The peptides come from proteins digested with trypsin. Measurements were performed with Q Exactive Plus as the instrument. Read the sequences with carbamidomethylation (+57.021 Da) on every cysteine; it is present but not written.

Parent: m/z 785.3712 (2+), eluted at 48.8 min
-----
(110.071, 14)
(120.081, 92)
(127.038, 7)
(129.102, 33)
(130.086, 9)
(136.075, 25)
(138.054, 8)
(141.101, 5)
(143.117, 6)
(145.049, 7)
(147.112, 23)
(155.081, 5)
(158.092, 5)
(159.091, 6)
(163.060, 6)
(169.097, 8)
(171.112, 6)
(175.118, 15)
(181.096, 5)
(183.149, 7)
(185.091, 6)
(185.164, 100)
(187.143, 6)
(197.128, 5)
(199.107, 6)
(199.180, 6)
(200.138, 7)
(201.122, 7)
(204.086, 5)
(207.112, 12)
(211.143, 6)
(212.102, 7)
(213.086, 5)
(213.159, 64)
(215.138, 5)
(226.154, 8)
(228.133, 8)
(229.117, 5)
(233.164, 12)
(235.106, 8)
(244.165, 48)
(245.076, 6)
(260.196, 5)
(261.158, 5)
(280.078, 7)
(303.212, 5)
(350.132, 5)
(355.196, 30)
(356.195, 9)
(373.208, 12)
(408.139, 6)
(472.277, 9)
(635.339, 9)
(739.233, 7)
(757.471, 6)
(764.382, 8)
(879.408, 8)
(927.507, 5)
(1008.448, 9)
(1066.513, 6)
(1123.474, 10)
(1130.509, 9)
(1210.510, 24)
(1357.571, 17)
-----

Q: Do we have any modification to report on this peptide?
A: No, none to report.

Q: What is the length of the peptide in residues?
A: Residue count: 13.

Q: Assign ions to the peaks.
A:
| m/z | ion |
|---|---|
| 147.112 | y(1) |
| 244.165 | y(2) |
| 373.208 | y(3) |
| 472.277 | y(4) |
| 635.339 | y(5) |
| 764.382 | y(6) |
| 879.408 | y(7) |
| 1008.448 | y(8) |
| 1123.474 | y(9) |
| 1210.510 | y(10) |
| 1357.571 | y(11) |
| 213.159 | b(2) |
| 129.102 | y(1)-H2O |
| 130.086 | y(1)-NH3 |
| 226.154 | y(2)-H2O |
| 355.196 | y(3)-H2O |
| 185.164 | a(2) |
| 201.122 | int VE-CO |
| 207.112 | int FS-CO |
| 229.117 | int VE |
| 233.164 | int LF-CO |
| 235.106 | int FS |
| 245.076 | int DE |
| 261.158 | int LF |
| 350.132 | int FSD |
| 408.139 | int DEY |
| 120.081 | Imm-F |
| 136.075 | Imm-Y |

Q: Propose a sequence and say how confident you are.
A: VLFSDEDEYVEPK
ID confidence: confident, 99%

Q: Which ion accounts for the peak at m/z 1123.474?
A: The peak at m/z 1123.474 is assigned to y(9), which represents the last 9 residues (DEDEYVEPK), charge 1+.

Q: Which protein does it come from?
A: Uncharacterized protein (PTTT1_LOCUS13834, A0A8J9S5W4), residues 221 to 233.

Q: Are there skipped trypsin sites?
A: None were missed.